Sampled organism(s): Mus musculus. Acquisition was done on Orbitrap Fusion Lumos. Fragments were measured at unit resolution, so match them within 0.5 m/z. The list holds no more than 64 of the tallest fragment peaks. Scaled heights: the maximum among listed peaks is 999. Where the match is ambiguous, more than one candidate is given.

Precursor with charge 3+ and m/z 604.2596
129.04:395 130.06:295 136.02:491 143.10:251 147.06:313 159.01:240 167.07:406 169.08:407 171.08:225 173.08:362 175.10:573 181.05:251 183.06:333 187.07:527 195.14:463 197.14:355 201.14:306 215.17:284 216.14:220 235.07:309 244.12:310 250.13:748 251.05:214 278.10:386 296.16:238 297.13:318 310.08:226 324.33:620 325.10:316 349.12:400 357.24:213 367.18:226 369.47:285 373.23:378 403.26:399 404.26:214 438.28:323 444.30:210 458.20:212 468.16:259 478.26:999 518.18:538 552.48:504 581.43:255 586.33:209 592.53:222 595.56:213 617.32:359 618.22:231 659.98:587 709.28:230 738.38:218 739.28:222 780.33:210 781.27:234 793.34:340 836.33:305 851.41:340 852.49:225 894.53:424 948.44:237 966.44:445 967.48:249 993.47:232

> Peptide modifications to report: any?
Yes. Modification list: phosphorylation on S2.

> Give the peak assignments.
- 175.10: y(1) +R
- 403.26: y(3) +LD
- 518.18: y(4) +D
- 617.32: y(5) +V
- 780.33: y(6) +Y
- 851.41: y(7) +A
- 966.44: y(8) +D
- 552.48: y(9)^2 +H
- 659.98: y(12)^2 +SAG
- 709.28: y(13)^2 +V
- 297.13: b(2) +ES[+79.9663]
- 948.44: y(8)-H2O
- 296.16: b(3)-H3PO4
- 136.02: imm(Y)
- 852.49: y(7) M+1
- 967.48: y(8) M+1

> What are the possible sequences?
ES[+79.9663]PVSAGHDAYVDLDR 0.99